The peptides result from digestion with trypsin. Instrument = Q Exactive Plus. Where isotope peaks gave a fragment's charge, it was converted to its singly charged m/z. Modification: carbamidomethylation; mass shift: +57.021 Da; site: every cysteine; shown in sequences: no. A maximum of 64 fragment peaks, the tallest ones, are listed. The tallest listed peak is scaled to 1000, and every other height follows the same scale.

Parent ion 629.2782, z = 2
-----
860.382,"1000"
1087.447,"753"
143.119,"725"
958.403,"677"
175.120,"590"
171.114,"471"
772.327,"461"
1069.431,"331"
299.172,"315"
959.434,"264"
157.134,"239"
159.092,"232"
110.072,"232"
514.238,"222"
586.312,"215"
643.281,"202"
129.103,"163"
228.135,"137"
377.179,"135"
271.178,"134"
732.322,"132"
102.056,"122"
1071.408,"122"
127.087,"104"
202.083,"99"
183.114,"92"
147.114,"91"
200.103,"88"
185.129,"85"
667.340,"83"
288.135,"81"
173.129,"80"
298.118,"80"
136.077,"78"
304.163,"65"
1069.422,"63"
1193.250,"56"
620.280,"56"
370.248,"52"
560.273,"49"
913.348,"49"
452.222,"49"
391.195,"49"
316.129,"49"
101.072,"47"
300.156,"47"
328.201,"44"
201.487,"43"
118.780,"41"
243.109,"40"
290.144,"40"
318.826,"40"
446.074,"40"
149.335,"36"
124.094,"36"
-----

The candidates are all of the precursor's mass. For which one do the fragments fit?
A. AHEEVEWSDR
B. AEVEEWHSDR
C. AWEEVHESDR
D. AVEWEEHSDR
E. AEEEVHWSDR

D; AVEWEEHSDR. The b and y ions that match come to 3 for A, 6 for B, 4 for C, 10 for D and 3 for E.

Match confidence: 0.99
Peak annotations: 1087.45 y8 | 143.12 a2 | 958.40 y7 | 175.12 y1 | 171.11 b2 | 772.33 y6 | 1069.43 y8-H2O | 159.09 Imm-W | 110.07 Imm-H | 514.24 y4 | 643.28 y5 | 377.18 y3 | 102.06 Imm-E | 288.14 int(EW-CO) | 298.12 int(EW-H2O) | 620.28 precursor-H2O++ | 316.13 int(EW) | 300.16 b3 | 290.14 y2